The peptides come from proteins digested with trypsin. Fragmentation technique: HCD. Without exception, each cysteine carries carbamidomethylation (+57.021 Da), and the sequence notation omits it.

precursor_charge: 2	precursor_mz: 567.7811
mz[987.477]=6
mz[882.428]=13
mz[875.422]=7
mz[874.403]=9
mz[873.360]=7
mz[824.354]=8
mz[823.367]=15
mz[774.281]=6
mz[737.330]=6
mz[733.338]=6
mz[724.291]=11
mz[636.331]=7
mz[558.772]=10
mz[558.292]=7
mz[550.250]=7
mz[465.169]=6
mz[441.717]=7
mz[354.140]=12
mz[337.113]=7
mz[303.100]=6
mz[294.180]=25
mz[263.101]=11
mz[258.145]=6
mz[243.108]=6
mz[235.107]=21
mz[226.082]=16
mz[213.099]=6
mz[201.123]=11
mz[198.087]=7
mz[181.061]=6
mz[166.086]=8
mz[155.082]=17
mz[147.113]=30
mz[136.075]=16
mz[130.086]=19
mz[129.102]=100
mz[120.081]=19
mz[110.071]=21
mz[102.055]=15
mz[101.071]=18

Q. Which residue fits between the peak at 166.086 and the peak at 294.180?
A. Between the peaks lies a gap of 128.094, matching lysine (K), for which the residue mass is 128.095.

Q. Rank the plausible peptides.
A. QNQQENVKF [99%]

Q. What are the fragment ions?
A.
* 166.086 = y1
* 294.180 = y2
* 636.331 = y5
* 243.108 = b2
* 875.422 = y7-NH3
* 226.082 = b2-NH3
* 354.140 = b3-NH3
* 724.291 = b6-H2O
* 823.367 = b7-H2O
* 824.354 = b7-NH3
* 101.071 = a1
* 558.772 = precursor-H2O++
* 102.055 = E immonium
* 120.081 = F immonium

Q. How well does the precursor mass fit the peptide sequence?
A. The m/z calculates to 567.7805, so the error is +1.0 ppm.

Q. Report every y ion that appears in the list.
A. y1, y2 and y5.

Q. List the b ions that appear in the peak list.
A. b2.